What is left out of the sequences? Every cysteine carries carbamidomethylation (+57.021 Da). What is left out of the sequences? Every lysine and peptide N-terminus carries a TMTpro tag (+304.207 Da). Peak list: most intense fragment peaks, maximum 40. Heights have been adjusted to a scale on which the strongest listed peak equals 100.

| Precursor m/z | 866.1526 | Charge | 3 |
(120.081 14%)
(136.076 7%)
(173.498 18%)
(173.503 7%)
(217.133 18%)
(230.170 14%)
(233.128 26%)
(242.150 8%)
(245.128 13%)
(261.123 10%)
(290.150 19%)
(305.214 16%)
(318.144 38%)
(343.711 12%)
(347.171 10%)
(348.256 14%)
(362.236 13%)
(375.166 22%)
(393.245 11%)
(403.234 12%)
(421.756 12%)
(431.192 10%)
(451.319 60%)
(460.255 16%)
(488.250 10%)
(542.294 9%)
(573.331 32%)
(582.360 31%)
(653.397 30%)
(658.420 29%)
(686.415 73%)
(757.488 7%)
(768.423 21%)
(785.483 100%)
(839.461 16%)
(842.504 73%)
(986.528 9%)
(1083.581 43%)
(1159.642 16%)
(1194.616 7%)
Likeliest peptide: GPNIVGPYGILQPFADAMK (very strong, 99%)
Modifications: only the fixed ones
Formula: C108[13C]14H192N24[15N]4O31S
Intensity explained: 83%
Backbone bonds with an ion: 13 of 18
Measured neutral mass: 2595.436 Da
Fragment ions:
mz,ion
120.081,imm. F
136.076,imm. Y
217.133,internal PF-CO
233.128,internal PY-CO
242.150,internal LQ
245.128,internal PF
261.123,internal PY
305.214,tag ion
318.144,internal GPY
362.236,b1+
375.166,internal GPYG
431.192,internal PFAD
451.319,y1+
542.294,y7++
573.331,b3+
582.360,y2+
653.397,y3+
658.420,a4+
686.415,b4+
757.488,a5+
768.423,y4+
785.483,b5+
839.461,y5+
842.504,b6+
986.528,y6+
1083.581,y7+
1159.642,b9+
1194.616,y8-NH3+

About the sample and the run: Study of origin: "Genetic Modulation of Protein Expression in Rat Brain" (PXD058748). Species: Rattus norvegicus. Sample details: material: whole brain. Proteolysis was carried out with trypsin. MS instrument: Orbitrap Fusion | fragmentation: HCD.